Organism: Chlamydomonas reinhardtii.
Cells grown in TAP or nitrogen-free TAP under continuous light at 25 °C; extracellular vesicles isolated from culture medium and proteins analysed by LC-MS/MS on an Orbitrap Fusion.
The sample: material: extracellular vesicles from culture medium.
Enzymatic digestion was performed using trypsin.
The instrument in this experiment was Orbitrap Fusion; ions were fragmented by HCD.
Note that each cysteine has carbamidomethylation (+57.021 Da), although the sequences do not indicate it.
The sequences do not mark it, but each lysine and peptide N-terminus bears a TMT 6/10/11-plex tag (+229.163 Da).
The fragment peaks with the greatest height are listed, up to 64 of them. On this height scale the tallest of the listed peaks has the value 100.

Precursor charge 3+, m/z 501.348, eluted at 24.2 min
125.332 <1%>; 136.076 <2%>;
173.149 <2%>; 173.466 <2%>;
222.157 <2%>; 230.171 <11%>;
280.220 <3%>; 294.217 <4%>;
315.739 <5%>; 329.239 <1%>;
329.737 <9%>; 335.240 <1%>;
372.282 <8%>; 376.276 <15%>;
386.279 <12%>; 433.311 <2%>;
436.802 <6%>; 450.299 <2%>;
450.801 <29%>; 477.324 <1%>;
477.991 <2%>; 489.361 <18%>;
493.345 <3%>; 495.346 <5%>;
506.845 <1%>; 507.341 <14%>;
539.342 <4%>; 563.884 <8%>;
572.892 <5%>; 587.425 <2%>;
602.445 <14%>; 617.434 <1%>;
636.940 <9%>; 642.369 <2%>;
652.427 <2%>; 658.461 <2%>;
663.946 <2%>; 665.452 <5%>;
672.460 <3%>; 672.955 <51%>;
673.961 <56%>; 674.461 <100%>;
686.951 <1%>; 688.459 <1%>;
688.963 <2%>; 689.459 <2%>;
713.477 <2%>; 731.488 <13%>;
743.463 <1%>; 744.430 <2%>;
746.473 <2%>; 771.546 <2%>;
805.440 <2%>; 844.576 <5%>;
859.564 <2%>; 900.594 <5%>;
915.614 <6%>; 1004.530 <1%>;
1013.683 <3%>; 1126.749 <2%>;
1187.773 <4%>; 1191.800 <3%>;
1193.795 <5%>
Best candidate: KALEILK
Est. probability: 99%
Molecular formula: C62[13C]12H131N12[15N]3O16 | Calculated mass: 1501.0212 Da | Measured neutral mass: 1501.022 Da | Cleavage: one end was not made by the enzyme | Order not fixed by the main ion series: none
Fragment matches: 376.276 -> y1+ | 489.361 -> y2+ | 602.445 -> y3+ | 731.488 -> y4+ | 844.576 -> y5+ | 915.614 -> y6+ | 587.425 -> b1+ | 294.217 -> b1++ | 658.461 -> b2+ | 329.737 -> b2++ | 771.546 -> b3+ | 386.279 -> b3++ | 900.594 -> b4+ | 450.801 -> b4++ | 1013.683 -> b5+ | 507.341 -> b5++ | 1126.749 -> b6+ | 563.884 -> b6++ | 713.477 -> y4-H2O+ | 495.346 -> p-H2O+++ | 230.171 -> cleaved tag